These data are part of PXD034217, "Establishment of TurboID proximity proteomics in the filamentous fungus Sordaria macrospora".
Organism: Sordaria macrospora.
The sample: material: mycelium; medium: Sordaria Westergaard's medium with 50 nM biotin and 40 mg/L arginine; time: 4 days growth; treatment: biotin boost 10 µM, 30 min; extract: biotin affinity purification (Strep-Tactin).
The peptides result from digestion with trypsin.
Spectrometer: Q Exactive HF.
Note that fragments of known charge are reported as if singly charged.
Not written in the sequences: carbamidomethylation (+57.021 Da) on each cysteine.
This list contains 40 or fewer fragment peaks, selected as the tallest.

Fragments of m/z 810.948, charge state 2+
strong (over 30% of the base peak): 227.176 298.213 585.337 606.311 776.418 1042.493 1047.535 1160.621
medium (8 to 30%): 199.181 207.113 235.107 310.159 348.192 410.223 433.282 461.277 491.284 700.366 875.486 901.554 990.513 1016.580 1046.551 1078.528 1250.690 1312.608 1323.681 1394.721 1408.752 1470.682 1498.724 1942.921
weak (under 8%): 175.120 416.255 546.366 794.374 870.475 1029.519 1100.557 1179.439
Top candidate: LLAYLGDVAVN[+0.9840]GSSIK
ID confidence: 0.99
Modified residues: deamidation on N11; Calculated monoisotopic mass: 1619.8770 Da; Backbone bonds with an ion: 9 of 15; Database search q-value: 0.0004; From protein: Pyruvate carboxylase (SMACR_05967, A0A8S8ZUM7); Protein's organism: Sordaria macrospora; Residues whose order the peaks leave open: A9-V10, G12-K16
Fragment ions: a2 (199.181), int AY-CO (207.113), b2 (227.176), int AY (235.107), b3 (298.213), int LAY (348.192), y4-H2O (416.255), a4 (433.282), b4 (461.277), y5 (491.284), y6 (606.311), y8 (776.418), y9 (875.486), y10 (990.513), y11-H2O (1029.519), y11 (1047.535), y12 (1160.621), y13 (1323.681), y14 (1394.721)